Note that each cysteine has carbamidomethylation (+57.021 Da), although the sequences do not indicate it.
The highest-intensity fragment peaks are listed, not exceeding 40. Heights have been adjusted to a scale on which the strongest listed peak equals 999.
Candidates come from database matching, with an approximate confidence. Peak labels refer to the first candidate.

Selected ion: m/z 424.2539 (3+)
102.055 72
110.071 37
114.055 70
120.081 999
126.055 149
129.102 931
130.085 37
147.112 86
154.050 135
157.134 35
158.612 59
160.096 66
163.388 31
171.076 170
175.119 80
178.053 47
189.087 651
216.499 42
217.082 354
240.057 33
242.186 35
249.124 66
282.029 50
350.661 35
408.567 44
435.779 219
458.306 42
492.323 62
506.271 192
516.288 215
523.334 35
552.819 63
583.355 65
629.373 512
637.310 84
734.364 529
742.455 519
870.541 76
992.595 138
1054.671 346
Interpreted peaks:
y1	175.119
y4	516.288
y5	629.373
y6	742.455
y7++	435.779
y8++	492.323
y9	1054.671
b2	217.082
y10-H2O++	583.355
a2	189.087
int(LK)	242.186
imm E	102.055
Peptide call: SEALKILNNIR
Posterior probability: 0.99
Modifications: none
Molecular formula: C55H99N17O17
Theoretical neutral mass: 1269.7405 Da
Neutral mass: 1269.740 Da
Order taken from the database: S1-E2, N8-I10

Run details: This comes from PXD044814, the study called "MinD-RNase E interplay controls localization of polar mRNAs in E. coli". Sample from Escherichia coli. The study asks which proteins localize E. coli mRNAs to the cell poles. Polar transcripts tagged with MS2 binding sites, or an untagged binding-site control, were expressed in a minicell-producing strain. Proteins bound to MS2-GFP were pulled down from purified minicells with anti-GFP and identified by LC-MS/MS. Sample conditions: strain: chi1488 (minicell-producing); material: minicells (cell poles); extract: anti-GFP pull-down of MS2-GFP-bound RNA, on-bead tryptic digest. Protease: trypsin. Recorded on Q Exactive Plus. Note that fragments of known charge are reported as if singly charged.